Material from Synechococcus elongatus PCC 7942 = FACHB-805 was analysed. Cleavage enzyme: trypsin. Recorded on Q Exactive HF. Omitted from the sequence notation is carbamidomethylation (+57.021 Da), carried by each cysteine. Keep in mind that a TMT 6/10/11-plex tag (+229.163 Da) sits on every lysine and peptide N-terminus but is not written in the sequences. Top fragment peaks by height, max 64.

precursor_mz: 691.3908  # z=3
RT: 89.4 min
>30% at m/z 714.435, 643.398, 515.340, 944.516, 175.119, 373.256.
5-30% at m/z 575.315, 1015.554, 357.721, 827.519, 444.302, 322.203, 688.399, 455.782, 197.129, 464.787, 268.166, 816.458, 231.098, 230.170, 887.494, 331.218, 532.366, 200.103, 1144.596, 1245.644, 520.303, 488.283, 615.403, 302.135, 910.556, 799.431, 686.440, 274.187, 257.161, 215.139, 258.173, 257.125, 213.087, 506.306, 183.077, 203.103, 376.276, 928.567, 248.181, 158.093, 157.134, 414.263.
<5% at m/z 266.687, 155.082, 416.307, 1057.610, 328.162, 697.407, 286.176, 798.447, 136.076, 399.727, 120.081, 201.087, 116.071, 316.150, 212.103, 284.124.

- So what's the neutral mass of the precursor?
  2071.151 Da, where the mass equals 3 times (m/z − 1.00728).

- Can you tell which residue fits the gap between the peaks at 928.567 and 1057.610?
  The two peaks differ by 129.043; this matches glutamate (E), residue mass 129.043.

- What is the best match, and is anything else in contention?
  * TIAQALTEAGAQLSDVVR: 0.99

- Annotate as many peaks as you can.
  158.093,y1-NH3
175.119,y1
183.077,int EA-H2O
197.129,int LT-H2O
200.103,int AQ
201.087,int EA
203.103,int TE-CO
213.087,int TE-H2O
215.139,int LT
230.170,cleaved tag
231.098,int TE
257.125,int GAQ
257.161,y2-NH3
268.166,int ALT-H2O
274.187,y2
284.124,int TEA-H2O
286.176,int ALT
302.135,int TEA
316.150,int LSD
328.162,int AGAQ
331.218,b1
373.256,y3
399.727,y7-H2O 2+
416.307,a2
444.302,b2
488.283,y4
515.340,b3
575.315,y5
615.403,a4
643.398,b4
686.440,a5
688.399,y6
697.407,b5-NH3
714.435,b5
798.447,y7-H2O
799.431,y7-NH3
816.458,y7
827.519,b6
887.494,y8
910.556,b7-H2O
928.567,b7
944.516,y9
1015.554,y10
1057.610,b8
1144.596,y11
1245.644,y12

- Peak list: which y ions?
  y1, y2, y3, y4, y5, y6, y7, y8, y9, y10, y11 and y12.

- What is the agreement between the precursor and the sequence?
  The theoretical m/z is 691.3898, which gives an error of +1.4 ppm.

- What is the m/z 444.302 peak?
  The peak at m/z 444.302 belongs to b2, i.e. the first 2 residues (TI), charge 1+.

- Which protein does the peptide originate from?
  Uncharacterized protein (Synpcc7942_2408, Q31KI1), residues 57 to 74; number of other genes with the same peptide: 1.